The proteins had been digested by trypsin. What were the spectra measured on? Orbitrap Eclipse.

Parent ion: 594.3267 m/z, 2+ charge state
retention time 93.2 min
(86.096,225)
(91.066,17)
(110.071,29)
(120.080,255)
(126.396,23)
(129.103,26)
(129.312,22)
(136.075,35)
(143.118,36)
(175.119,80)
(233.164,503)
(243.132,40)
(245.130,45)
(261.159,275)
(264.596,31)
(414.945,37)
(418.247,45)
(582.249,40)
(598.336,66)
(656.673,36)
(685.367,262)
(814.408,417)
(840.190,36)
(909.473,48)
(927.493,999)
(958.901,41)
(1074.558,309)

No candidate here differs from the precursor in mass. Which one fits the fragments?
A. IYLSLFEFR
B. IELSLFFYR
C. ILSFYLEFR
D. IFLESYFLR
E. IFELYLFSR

D fits best. For the b and y ions, the match counts are 2 for A, 3 for B, 2 for C, 7 for D and 5 for E.

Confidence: 99%
Fragment matches: y7 927.493; a2 233.164; y6 814.408; y8 1074.558; b2 261.159; y5 685.367; immonium F 120.080; immonium L/I 86.096; y1 175.119; y4 598.336; y7-H2O 909.473; y3-NH3 418.247; int LE 243.132; immonium Y 136.075